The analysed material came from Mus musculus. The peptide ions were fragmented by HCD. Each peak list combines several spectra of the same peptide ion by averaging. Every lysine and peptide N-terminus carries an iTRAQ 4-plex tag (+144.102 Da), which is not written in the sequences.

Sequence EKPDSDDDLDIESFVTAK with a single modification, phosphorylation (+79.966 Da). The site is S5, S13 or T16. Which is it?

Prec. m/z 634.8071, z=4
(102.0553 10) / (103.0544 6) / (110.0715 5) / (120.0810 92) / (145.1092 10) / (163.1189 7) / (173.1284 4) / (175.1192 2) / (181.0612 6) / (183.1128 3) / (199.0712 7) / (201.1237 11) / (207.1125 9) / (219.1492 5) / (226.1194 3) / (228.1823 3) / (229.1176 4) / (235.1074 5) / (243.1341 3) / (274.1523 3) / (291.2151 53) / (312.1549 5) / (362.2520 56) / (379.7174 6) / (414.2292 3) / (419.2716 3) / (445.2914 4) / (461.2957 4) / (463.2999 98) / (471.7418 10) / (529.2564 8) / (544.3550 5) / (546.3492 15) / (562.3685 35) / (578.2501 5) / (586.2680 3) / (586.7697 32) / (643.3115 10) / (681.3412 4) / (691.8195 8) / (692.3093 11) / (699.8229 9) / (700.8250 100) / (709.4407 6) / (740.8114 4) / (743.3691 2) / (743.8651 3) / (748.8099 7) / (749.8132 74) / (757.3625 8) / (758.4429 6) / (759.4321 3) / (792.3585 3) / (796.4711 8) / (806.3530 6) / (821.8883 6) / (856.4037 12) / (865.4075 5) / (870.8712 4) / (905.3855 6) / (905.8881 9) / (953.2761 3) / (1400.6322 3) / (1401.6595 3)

Answer: S5 (EKPDS(+79.97)DDDLDIESFVTAK). Checked against b9++ at 692.3093, b10++ at 749.8132 and y6 at 796.4711: S5 fits, no fit for S13. Modification at S5 explains y3 at 463.2999, y4 at 562.3685 and b10++ at 749.8132; modification at T16 does not.

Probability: 99%
Peak annotations: 291.2151 -> y1, 362.2520 -> y2, 463.2999 -> y3, 562.3685 -> y4, 709.4407 -> y5, 796.4711 -> y6, 274.1523 -> b1, 546.3492 -> b2, 379.7174 -> b4++, 578.2501 -> b7++, 692.3093 -> b9++, 749.8132 -> b10++, 806.3530 -> b11++, 870.8712 -> b12++, 445.2914 -> y3-H2O, 544.3550 -> y4-H2O, 414.2292 -> b5-H3PO4++, 471.7418 -> b6-H3PO4++, 529.2564 -> b7-H3PO4++, 586.7697 -> b8-H3PO4++, 643.3115 -> b9-H3PO4++, 1400.6322 -> b10-H3PO4, 700.8250 -> b10-H3PO4++, 740.8114 -> b10-H2O++, 757.3625 -> b11-H3PO4++, 821.8883 -> b12-H3PO4++, 865.4075 -> b13-H3PO4++, 905.3855 -> b13-H2O++, 905.8881 -> b13-NH3++, 173.1284 -> internal-VT-CO, 183.1128 -> internal-VT-H2O, 201.1237 -> internal-VT, 207.1125 -> internal-SF-CO, 229.1176 -> internal-DL, 235.1074 -> internal-SF, 243.1341 -> internal-IE, 102.0553 -> imm. E, 120.0810 -> imm. F, 145.1092 -> intact tag